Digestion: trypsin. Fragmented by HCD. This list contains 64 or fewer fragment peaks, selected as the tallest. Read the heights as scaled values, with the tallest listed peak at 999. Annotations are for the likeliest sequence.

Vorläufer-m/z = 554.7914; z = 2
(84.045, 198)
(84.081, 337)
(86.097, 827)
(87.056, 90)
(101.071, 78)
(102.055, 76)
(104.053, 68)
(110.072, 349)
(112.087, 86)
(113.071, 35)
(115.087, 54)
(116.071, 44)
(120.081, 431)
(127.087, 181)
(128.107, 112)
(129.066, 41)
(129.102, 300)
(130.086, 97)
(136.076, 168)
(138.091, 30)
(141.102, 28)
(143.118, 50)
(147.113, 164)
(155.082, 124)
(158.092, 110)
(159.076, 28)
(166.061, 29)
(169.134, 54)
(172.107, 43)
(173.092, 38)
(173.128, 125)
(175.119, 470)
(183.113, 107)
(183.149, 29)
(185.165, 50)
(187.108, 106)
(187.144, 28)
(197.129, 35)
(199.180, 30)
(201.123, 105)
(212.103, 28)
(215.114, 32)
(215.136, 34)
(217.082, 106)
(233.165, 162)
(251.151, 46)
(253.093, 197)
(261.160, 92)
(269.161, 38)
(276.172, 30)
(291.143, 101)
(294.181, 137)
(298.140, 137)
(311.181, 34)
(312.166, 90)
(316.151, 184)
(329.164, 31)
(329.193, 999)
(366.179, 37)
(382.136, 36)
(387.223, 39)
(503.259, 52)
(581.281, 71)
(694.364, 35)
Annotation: {"y1 +R": 175.119, "y3 +PG": 329.193, "y5 +HD": 581.281, "y5^2+": 291.143, "y6 +I": 694.364, "b2 +VT": 201.123, "b3 +D": 316.151, "y1-NH3": 158.092, "y2-NH3": 215.114, "y3-H2O": 311.181, "y3-NH3": 312.166, "b2-H2O": 183.113, "b3-H2O": 298.140, "a2": 173.128, "PG-CO internal": 127.087, "PG internal": 155.082, "TD internal": 217.082, "IH internal": 251.151, "HD internal": 253.093, "IHD internal": 366.179, "imm. L/I": 86.097, "imm. H": 110.072, "imm. R-NH3": 112.087}
Rank 1: VTDVIHDPGR (confident)
Modifications: none | Formula: C47H77N15O16 | Error: +0.9 ppm | Backbone bonds with an ion: 6 of 9 | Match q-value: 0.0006 | Order not shown by the fragments: V1-T2, H6-D7, P8-G9